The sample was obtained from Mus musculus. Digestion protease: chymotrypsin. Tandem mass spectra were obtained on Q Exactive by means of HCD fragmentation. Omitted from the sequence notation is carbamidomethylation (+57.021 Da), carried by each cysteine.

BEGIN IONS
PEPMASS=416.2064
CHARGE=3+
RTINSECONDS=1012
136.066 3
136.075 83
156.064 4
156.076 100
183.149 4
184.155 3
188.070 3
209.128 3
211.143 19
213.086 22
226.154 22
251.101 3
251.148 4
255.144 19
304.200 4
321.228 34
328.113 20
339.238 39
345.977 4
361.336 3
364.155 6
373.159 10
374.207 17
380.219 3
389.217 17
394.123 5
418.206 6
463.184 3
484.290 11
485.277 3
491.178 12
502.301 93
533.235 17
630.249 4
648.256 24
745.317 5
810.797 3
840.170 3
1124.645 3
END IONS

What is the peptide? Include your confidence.
KPLYPDDYVH - 99%

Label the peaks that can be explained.
immonium Y: 136.075
y1+: 156.076
int(PL-CO): 183.149
b2-NH3+: 209.128
int(PL): 211.143
int(PD): 213.086
b2+: 226.154
y2+: 255.144
b3-H2O+: 321.228
int(PDD): 328.113
b3+: 339.238
y6-H2O++: 364.155
y6++: 373.159
int(PLY): 374.207
int(DDY): 394.123
y3+: 418.206
b4-H2O+: 484.290
b4-NH3+: 485.277
int(YPDD): 491.178
b4+: 502.301
y4+: 533.235
y5-H2O+: 630.249
y5+: 648.256
y6+: 745.317

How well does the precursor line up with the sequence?
We calculate m/z 416.2083, so the error is -4.5 ppm.

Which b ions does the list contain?
b2, b3 and b4.

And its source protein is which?
ADAMTS-like protein 2 (Adamtsl2, Q7TSK7), residues 133 to 142.

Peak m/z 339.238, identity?
For m/z 339.238, the assignment is b3+: the first 3 residues (KPL), charge 1+.